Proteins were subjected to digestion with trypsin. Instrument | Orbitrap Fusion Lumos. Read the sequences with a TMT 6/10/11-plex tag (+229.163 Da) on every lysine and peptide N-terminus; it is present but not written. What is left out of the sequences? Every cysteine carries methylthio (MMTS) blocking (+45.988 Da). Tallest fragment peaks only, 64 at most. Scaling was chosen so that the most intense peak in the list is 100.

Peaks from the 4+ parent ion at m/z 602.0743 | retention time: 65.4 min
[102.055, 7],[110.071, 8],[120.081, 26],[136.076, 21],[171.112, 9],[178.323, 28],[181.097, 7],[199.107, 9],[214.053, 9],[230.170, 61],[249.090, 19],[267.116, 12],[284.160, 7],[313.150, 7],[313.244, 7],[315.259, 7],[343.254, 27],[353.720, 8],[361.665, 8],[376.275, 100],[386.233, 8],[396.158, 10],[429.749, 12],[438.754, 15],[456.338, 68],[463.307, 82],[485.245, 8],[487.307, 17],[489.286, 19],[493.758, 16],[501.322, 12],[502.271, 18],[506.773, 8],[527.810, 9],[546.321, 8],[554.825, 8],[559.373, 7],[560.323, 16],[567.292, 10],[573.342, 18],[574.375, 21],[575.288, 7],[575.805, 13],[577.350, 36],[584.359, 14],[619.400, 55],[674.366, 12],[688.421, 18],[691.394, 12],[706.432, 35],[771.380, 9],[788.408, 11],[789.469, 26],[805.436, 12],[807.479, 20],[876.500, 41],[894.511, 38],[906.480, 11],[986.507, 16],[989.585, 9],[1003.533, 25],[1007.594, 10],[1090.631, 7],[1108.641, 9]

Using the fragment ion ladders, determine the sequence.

The precursor sits at m/z 602.0743 with charge 4+, so the neutral mass is 2404.268 Da.

The y ions, taken from the C-terminus, build up from water plus a proton (19.018):
y1 376.275: +357.257 = K(+229.16)
y2 463.307: +87.032 = S
y3 577.350: +114.043 = N
y4 691.394: +114.044 = N
y5 805.436: +114.042 = N
y6 906.480: +101.044 = T
y7 1003.533: +97.053 = P
Gap between the last y ion and the whole peptide (MH+): 1401.74 = a stretch that the mass alone does not identify

b ions: N-terminus first, starting mass one proton (1.007):
b1 343.254: +342.247 = L/I with the terminal +229.16
b2 456.338: +113.084 = L/I
b3 619.400: +163.062 = Y
b4 706.432: +87.032 = S
b5 807.479: +101.047 = T
b6 894.511: +87.032 = S
b7 1007.594: +113.083 = L/I
b8 1108.641: +101.047 = T

b 1108.641 plus y 1003.533 differs from the neutral mass plus two protons by 294.11 = a gap, perhaps F + M(+15.99), or M + Y

Sequence with mass gaps: LLYSTSLT(294.11 Da)PTNNNSK. Each L may be isoleucine.

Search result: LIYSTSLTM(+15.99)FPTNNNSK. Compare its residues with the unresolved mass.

M(+15.99)F weighs 294.104, for the gap of 294.11.
Its calculated mass is 2404.271 Da, and the precursor gives 2404.268.

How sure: 99%
Annotated peaks:
ion	m/z
imm. F	120.081
imm. Y	136.076
int. PT-CO	171.112
int. PT-H2O	181.097
int. PT	199.107
cleaved tag	230.170
int. TM(+15.99)	249.090
int. PTN	313.150
a1	315.259
b1	343.254
y1	376.275
int. TM(+15.99)F	396.158
b2	456.338
y2	463.307
y7-NH3++	493.758
y7++	502.271
y3-NH3	560.323
y8-NH3++	567.292
y8++	575.805
y3	577.350
b3	619.400
y4-NH3	674.366
b4-H2O	688.421
y4	691.394
b4	706.432
y5-NH3	788.408
b5-H2O	789.469
y5	805.436
b5	807.479
b6-H2O	876.500
b6	894.511
y6	906.480
y7-NH3	986.507
b7-H2O	989.585
y7	1003.533
b7	1007.594
b8-H2O	1090.631
b8	1108.641